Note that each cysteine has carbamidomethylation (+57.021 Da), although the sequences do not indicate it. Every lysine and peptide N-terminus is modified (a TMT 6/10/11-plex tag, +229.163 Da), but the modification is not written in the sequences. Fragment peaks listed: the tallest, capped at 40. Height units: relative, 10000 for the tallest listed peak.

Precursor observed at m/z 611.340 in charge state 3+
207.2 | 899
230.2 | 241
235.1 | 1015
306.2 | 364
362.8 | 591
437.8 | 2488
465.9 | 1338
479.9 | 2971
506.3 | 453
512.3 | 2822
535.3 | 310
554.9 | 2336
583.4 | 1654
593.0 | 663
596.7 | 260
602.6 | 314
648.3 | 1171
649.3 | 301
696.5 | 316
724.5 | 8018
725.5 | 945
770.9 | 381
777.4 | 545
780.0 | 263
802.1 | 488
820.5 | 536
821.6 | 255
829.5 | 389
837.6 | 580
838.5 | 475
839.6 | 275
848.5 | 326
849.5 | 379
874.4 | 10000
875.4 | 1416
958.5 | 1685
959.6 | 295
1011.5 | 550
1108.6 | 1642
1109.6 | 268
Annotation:
535.3 y_4
648.3 y_5 +L
777.4 y_6 +E
874.4 y_7 +P
437.8 y_7^2+
1011.5 y_8 +H
506.3 y_8^2+
1108.6 y_9 +P
554.9 y_9^2+
512.3 b_3 +PGQ
724.5 b_5 +VL
958.5 b_7 +PH
479.9 b_7^2+
593.0 b_9^2+ +PE
780.0 b_12^2+ +LCT
829.5 b_13^2+ +V
770.9 b_12-H2O^2+
820.5 b_13-H2O^2+
583.4 a_4
696.5 a_5
725.5 b_5 isotope
875.4 y_7 isotope
959.6 b_7 isotope
1109.6 y_9 isotope
Putative peptide: PGQVLPHPELCTVR
Chance of being right: 0.99
PTMs: only the fixed ones; Chemical formula: C78[13C]4H135N22[15N]O22S; Monoisotopic mass: 1830.9977 Da; Matched intensity: 84%; Backbone bonds with an ion: 9 of 13; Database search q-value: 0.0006; Precursor neutral mass: 1830.998 Da; Order not shown by the fragments: P1-Q3, V4-L5, C11-T12

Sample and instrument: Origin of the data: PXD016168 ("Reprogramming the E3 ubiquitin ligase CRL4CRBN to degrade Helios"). The specimen is from Homo sapiens. Recorded for this sample: run type: fraction series; strain: Jurkat; material: cells; health: T-cell acute lymphoblastic leukemia cell line; time: 4 hours; tmt channels: vehicle (DMSO) x3, ALV1 1 µM, ALV2 1 µM; fraction: 7. Enzyme: trypsin. Mass spectrometer: Orbitrap Fusion Lumos. Fragmentation method: CID. Fragments were measured at unit resolution, so match them within 0.5 m/z.